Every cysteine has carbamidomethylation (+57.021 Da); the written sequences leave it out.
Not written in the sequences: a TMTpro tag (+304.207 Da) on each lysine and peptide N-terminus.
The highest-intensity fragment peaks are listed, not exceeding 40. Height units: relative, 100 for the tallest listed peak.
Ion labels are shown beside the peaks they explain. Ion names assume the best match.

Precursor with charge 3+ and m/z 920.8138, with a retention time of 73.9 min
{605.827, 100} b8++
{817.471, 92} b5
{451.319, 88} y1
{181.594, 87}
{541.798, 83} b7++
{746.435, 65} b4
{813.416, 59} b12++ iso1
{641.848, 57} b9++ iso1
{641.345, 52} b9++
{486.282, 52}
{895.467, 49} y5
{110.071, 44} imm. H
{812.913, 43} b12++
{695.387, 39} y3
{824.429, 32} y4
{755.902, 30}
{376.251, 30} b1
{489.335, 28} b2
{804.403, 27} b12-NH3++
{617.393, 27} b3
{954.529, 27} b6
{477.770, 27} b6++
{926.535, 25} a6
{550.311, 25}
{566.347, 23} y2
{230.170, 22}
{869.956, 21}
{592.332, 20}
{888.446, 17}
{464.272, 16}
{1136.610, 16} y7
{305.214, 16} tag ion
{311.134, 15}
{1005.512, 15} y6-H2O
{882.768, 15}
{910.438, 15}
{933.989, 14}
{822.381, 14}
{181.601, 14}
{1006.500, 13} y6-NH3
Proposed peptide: ALQEAHQQALDDLQAEEDK
Conf.: firm, 99%
Mods: only the fixed ones; Chemical formula: C105[13C]14H192N28[15N]4O42; Calculated monoisotopic mass: 2759.4223 Da; Intensity explained: 74%; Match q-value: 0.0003; Residues whose order the peaks leave open: L10-D12, L13-Q14

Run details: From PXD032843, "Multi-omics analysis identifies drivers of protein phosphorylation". In terms of species, the sample is from Mus musculus. Sample details: strain: Collaborative Cross strains (mixed in multiplex); material: heart; treatment: fasted 6 hours; extract: Fe-NTA phosphopeptide enrichment; multiplexed samples: male and female mice of 58 Collaborative Cross strains plus pooled reference. Enzyme: trypsin. These are HCD spectra.